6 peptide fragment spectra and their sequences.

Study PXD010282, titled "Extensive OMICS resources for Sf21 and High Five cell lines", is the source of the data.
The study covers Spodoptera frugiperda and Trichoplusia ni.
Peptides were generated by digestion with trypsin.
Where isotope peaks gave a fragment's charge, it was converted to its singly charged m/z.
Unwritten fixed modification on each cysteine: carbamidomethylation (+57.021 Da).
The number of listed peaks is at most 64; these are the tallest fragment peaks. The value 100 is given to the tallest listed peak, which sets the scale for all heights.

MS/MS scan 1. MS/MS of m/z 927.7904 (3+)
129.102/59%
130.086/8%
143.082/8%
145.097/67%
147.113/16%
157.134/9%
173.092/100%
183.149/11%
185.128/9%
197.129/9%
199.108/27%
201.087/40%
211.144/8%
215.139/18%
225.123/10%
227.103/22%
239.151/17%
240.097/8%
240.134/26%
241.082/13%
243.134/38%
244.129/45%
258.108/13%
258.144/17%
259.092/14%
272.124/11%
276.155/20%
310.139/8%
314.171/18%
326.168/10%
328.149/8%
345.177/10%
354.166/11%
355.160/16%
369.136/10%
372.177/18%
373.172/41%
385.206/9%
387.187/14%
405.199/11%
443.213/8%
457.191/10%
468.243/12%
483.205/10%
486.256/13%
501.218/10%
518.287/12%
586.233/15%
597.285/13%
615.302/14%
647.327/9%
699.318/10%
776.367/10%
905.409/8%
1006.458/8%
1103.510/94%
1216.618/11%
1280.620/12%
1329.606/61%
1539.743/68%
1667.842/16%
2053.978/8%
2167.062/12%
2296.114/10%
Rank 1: TAAELELEEQKPLPEPTEEEIEEK (0.99)
Matched peaks:
129.102/59% <y1-H2O>
130.086/8% <y1-NH3>
143.082/8% <AA internal>
145.097/67% <a2>
147.113/16% <y1>
157.134/9% <?>
173.092/100% <b2>
183.149/11% <PL-CO internal>
185.128/9% <?>
197.129/9% <?>
199.108/27% <PT internal>
201.087/40% <AE internal>
211.144/8% <PL internal>
215.139/18% <EL-CO internal>
225.123/10% <EL-H2O internal>
227.103/22% <PE internal>
239.151/17% <?>
240.097/8% <EQ-H2O internal>
240.134/26% <?>
241.082/13% <EE-H2O internal>
243.134/38% <EL internal>
244.129/45% <b3>
258.108/13% <EQ internal>
258.144/17% <y2-H2O>
259.092/14% <EE internal>
272.124/11% <AAE internal>
276.155/20% <y2>
310.139/8% <EPT-H2O internal>
314.171/18% <AEL internal>
326.168/10% <?>
328.149/8% <EPT internal>
345.177/10% <a4>
354.166/11% <ELE-H2O internal>
355.160/16% <b4-H2O>
369.136/10% <?>
372.177/18% <ELE internal>
373.172/41% <b4>
385.206/9% <AAEL internal>
387.187/14% <y3-H2O>
405.199/11% <y3>
443.213/8% <AELE internal>
457.191/10% <EPTE internal>
468.243/12% <b5-H2O>
483.205/10% <?>
486.256/13% <b5>
501.218/10% <ELEE internal>
518.287/12% <y4>
586.233/15% <PTEEE internal>
597.285/13% <b6-H2O>
615.302/14% <b6>
647.327/9% <y5>
699.318/10% <PTEEEI internal>
776.367/10% <y6>
905.409/8% <y7>
1006.458/8% <y8>
1103.510/94% <y9>
1216.618/11% <?>
1280.620/12% <?>
1329.606/61% <y11>
1539.743/68% <y13>
1667.842/16% <y14>
2053.978/8% <y17>
2167.062/12% <y18>
2296.114/10% <y19>

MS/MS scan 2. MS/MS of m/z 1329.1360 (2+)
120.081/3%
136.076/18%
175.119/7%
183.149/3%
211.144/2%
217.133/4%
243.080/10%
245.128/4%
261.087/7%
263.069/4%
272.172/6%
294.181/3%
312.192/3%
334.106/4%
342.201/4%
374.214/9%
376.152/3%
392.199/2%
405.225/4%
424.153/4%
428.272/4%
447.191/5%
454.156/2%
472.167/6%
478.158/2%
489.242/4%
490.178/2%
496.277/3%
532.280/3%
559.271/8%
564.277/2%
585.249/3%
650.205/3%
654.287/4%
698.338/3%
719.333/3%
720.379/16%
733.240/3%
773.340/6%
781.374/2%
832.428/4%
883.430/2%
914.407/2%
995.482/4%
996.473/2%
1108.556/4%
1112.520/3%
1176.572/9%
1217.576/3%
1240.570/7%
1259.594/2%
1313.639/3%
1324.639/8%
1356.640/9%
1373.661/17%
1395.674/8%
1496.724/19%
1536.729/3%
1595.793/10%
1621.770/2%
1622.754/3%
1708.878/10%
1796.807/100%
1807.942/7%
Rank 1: CTTDGDTVVLVTASELYLTEDQAR (0.99)
Matched peaks:
120.081/3% <?>
136.076/18% <Y immonium>
175.119/7% <y1>
183.149/3% <?>
211.144/2% <?>
217.133/4% <?>
243.080/10% <?>
245.128/4% <?>
261.087/7% <?>
263.069/4% <?>
272.172/6% <?>
294.181/3% <?>
312.192/3% <?>
334.106/4% <?>
342.201/4% <?>
374.214/9% <y3>
376.152/3% <?>
392.199/2% <?>
405.225/4% <?>
424.153/4% <?>
428.272/4% <?>
447.191/5% <?>
454.156/2% <?>
472.167/6% <?>
478.158/2% <b4>
489.242/4% <y4>
490.178/2% <?>
496.277/3% <?>
532.280/3% <?>
559.271/8% <?>
564.277/2% <?>
585.249/3% <?>
650.205/3% <b6>
654.287/4% <?>
698.338/3% <y12^2>
719.333/3% <y6>
720.379/16% <?>
733.240/3% <b7-H2O>
773.340/6% <?>
781.374/2% <?>
832.428/4% <?>
883.430/2% <?>
914.407/2% <?>
995.482/4% <y8>
996.473/2% <?>
1108.556/4% <y9>
1112.520/3% <?>
1176.572/9% <?>
1217.576/3% <?>
1240.570/7% <?>
1259.594/2% <?>
1313.639/3% <?>
1324.639/8% <y11>
1356.640/9% <?>
1373.661/17% <?>
1395.674/8% <y12>
1496.724/19% <y13>
1536.729/3% <?>
1595.793/10% <y14>
1621.770/2% <?>
1622.754/3% <?>
1708.878/10% <y15>
1796.807/100% <?>
1807.942/7% <y16>

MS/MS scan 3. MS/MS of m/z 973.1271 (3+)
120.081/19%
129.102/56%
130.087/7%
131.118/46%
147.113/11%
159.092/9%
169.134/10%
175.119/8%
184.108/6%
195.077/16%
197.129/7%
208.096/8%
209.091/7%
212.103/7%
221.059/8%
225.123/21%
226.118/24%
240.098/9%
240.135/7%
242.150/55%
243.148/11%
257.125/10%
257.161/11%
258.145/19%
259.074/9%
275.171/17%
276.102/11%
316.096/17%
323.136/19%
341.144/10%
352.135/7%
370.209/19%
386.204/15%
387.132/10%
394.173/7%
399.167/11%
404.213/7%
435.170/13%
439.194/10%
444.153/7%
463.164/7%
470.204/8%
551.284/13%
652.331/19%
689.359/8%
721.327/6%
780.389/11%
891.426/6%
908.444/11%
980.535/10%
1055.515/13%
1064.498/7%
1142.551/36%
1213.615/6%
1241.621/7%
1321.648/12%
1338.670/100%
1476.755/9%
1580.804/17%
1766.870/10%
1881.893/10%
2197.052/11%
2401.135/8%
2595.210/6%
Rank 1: LQQM[+15.9949]GFTDVDADNKPVSFQQTFEQK (0.99)
Matched peaks:
120.081/19% <F immonium>
129.102/56% <y1-H2O>
130.087/7% <y1-NH3>
131.118/46% <?>
147.113/11% <y1>
159.092/9% <?>
169.134/10% <PV-CO internal>
175.119/8% <?>
184.108/6% <?>
195.077/16% <?>
197.129/7% <PV internal>
208.096/8% <?>
209.091/7% <?>
212.103/7% <?>
221.059/8% <?>
225.123/21% <b2-NH3>
226.118/24% <?>
240.098/9% <?>
240.135/7% <?>
242.150/55% <b2>
243.148/11% <?>
257.125/10% <QQ internal>
257.161/11% <y2-H2O>
258.145/19% <y2-NH3>
259.074/9% <?>
275.171/17% <y2>
276.102/11% <QM[+15.9949] internal>
316.096/17% <?>
323.136/19% <?>
341.144/10% <?>
352.135/7% <M[+15.9949]GF internal>
370.209/19% <b3>
386.204/15% <y3-H2O>
387.132/10% <?>
394.173/7% <?>
399.167/11% <?>
404.213/7% <y3>
435.170/13% <?>
439.194/10% <?>
444.153/7% <?>
463.164/7% <?>
470.204/8% <?>
551.284/13% <y4>
652.331/19% <y5>
689.359/8% <?>
721.327/6% <b6>
780.389/11% <y6>
891.426/6% <y7-NH3>
908.444/11% <y7>
980.535/10% <?>
1055.515/13% <y8>
1064.498/7% <?>
1142.551/36% <y9>
1213.615/6% <?>
1241.621/7% <y10>
1321.648/12% <y11-NH3>
1338.670/100% <y11>
1476.755/9% <?>
1580.804/17% <y13>
1766.870/10% <y15>
1881.893/10% <y16>
2197.052/11% <y19>
2401.135/8% <y21>
2595.210/6% <?>

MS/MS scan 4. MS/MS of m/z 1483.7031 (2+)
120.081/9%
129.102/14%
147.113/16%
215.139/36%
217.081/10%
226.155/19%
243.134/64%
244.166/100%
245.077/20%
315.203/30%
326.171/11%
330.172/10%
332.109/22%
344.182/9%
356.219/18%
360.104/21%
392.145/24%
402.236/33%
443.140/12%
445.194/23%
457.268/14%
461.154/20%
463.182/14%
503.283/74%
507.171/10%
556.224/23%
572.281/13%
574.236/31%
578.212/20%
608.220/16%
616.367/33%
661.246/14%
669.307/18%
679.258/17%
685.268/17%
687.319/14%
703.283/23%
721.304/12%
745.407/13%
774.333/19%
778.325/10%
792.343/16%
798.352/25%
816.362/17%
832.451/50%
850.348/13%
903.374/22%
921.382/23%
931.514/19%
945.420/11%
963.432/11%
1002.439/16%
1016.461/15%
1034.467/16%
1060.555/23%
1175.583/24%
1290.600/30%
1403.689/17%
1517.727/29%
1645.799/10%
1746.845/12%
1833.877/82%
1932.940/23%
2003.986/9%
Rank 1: LELTDDEFAVSTQNLDDEVSEITSAPK (0.99)
Matched peaks:
120.081/9% <F immonium>
129.102/14% <y1-H2O>
147.113/16% <y1>
215.139/36% <a2>
217.081/10% <TD internal>
226.155/19% <y2-H2O>
243.134/64% <b2>
244.166/100% <y2>
245.077/20% <DE internal>
315.203/30% <y3>
326.171/11% <ELT-H2O internal>
330.172/10% <?>
332.109/22% <TDD internal>
344.182/9% <ELT internal>
356.219/18% <b3>
360.104/21% <DDE internal>
392.145/24% <DEF internal>
402.236/33% <y4>
443.140/12% <?>
445.194/23% <LTDD internal>
457.268/14% <b4>
461.154/20% <TDDE internal>
463.182/14% <DEFA internal>
503.283/74% <y5>
507.171/10% <DDEF internal>
556.224/23% <?>
572.281/13% <?>
574.236/31% <?>
578.212/20% <?>
608.220/16% <?>
616.367/33% <y6>
661.246/14% <?>
669.307/18% <b6-H2O>
679.258/17% <?>
685.268/17% <?>
687.319/14% <b6>
703.283/23% <?>
721.304/12% <?>
745.407/13% <y7>
774.333/19% <?>
778.325/10% <?>
792.343/16% <?>
798.352/25% <b7-H2O>
816.362/17% <b7>
832.451/50% <y8>
850.348/13% <?>
903.374/22% <?>
921.382/23% <?>
931.514/19% <y9>
945.420/11% <b8-H2O>
963.432/11% <b8>
1002.439/16% <?>
1016.461/15% <b9-H2O>
1034.467/16% <b9>
1060.555/23% <y10>
1175.583/24% <y11>
1290.600/30% <y12>
1403.689/17% <y13>
1517.727/29% <y14>
1645.799/10% <y15>
1746.845/12% <y16>
1833.877/82% <y17>
1932.940/23% <y18>
2003.986/9% <y19>

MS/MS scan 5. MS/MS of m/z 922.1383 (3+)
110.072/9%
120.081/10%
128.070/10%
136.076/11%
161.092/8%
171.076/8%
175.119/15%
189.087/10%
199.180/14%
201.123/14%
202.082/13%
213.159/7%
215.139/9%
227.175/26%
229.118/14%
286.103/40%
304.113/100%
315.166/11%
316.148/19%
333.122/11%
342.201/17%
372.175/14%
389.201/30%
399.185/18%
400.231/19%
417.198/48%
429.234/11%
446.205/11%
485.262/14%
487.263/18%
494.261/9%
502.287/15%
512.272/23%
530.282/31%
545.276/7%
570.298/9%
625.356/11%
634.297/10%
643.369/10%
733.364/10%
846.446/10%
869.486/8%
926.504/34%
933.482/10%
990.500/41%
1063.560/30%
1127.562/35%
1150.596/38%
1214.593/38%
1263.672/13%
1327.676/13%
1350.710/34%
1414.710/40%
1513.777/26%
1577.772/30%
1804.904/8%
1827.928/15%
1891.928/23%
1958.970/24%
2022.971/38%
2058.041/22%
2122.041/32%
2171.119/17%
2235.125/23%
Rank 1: TSDLLLVMSNLYSLSHGSLVM[+15.9949]SPQR (0.99)
Matched peaks:
110.072/9% <H immonium>
120.081/10% <?>
128.070/10% <?>
136.076/11% <Y immonium>
161.092/8% <a2>
171.076/8% <b2-H2O>
175.119/15% <y1>
189.087/10% <b2>
199.180/14% <LL-CO internal>
201.123/14% <SL internal>
202.082/13% <SN internal>
213.159/7% <LV internal>
215.139/9% <?>
227.175/26% <LL internal>
229.118/14% <DL internal>
286.103/40% <b3-H2O>
304.113/100% <b3>
315.166/11% <SNL internal>
316.148/19% <SDL internal>
333.122/11% <MSN internal>
342.201/17% <DLL internal>
372.175/14% <?>
389.201/30% <a4>
399.185/18% <b4-H2O>
400.231/19% <y3>
417.198/48% <b4>
429.234/11% <SDLL internal>
446.205/11% <MSNL internal>
485.262/14% <?>
487.263/18% <y4>
494.261/9% <?>
502.287/15% <a5>
512.272/23% <b5-H2O>
530.282/31% <b5>
545.276/7% <?>
570.298/9% <y5-CH4SO>
625.356/11% <b6-H2O>
634.297/10% <y5>
643.369/10% <b6>
733.364/10% <y6>
846.446/10% <y7>
869.486/8% <y8-CH4SO>
926.504/34% <y9-CH4SO>
933.482/10% <y8>
990.500/41% <y9>
1063.560/30% <y10-CH4SO>
1127.562/35% <y10>
1150.596/38% <y11-CH4SO>
1214.593/38% <y11>
1263.672/13% <y12-CH4SO>
1327.676/13% <y12>
1350.710/34% <y13-CH4SO>
1414.710/40% <y13>
1513.777/26% <y14-CH4SO>
1577.772/30% <y14>
1804.904/8% <y16>
1827.928/15% <y17-CH4SO>
1891.928/23% <y17>
1958.970/24% <y18-CH4SO>
2022.971/38% <y18>
2058.041/22% <y19-CH4SO>
2122.041/32% <y19>
2171.119/17% <y20-CH4SO>
2235.125/23% <y20>

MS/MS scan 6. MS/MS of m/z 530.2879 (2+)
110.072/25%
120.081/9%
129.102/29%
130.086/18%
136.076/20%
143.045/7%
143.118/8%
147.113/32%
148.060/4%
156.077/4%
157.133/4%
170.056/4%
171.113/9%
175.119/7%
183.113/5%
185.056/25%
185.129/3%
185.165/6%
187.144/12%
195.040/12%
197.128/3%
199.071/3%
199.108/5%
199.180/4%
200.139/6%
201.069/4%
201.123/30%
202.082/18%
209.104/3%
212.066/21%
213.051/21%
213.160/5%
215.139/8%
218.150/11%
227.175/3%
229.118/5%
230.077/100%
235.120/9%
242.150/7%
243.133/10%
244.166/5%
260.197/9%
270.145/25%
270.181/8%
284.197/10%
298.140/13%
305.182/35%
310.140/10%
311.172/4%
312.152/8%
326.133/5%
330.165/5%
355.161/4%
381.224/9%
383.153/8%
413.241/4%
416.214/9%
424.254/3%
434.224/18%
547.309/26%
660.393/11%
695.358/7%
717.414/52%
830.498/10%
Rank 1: DNIGLLESAK (0.99)
Matched peaks:
110.072/25% <?>
120.081/9% <?>
129.102/29% <y1-H2O>
130.086/18% <y1-NH3>
136.076/20% <?>
143.045/7% <?>
143.118/8% <IG-CO internal>
147.113/32% <y1>
148.060/4% <?>
156.077/4% <?>
157.133/4% <?>
170.056/4% <?>
171.113/9% <IG internal>
175.119/7% <?>
183.113/5% <?>
185.056/25% <?>
185.129/3% <?>
185.165/6% <?>
187.144/12% <?>
195.040/12% <?>
197.128/3% <?>
199.071/3% <?>
199.108/5% <?>
199.180/4% <LL-CO internal>
200.139/6% <y2-H2O>
201.069/4% <?>
201.123/30% <y2-NH3>
202.082/18% <a2>
209.104/3% <?>
212.066/21% <b2-H2O>
213.051/21% <b2-NH3>
213.160/5% <?>
215.139/8% <LE-CO internal>
218.150/11% <y2>
227.175/3% <LL internal>
229.118/5% <?>
230.077/100% <b2>
235.120/9% <?>
242.150/7% <?>
243.133/10% <LE internal>
244.166/5% <?>
260.197/9% <?>
270.145/25% <?>
270.181/8% <?>
284.197/10% <IGL internal>
298.140/13% <?>
305.182/35% <y3>
310.140/10% <?>
311.172/4% <?>
312.152/8% <?>
326.133/5% <b3-NH3>
330.165/5% <LES internal>
355.161/4% <?>
381.224/9% <?>
383.153/8% <b4-NH3>
413.241/4% <GLLE internal>
416.214/9% <y4-H2O>
424.254/3% <?>
434.224/18% <y4>
547.309/26% <y5>
660.393/11% <y6>
695.358/7% <?>
717.414/52% <y7>
830.498/10% <y8>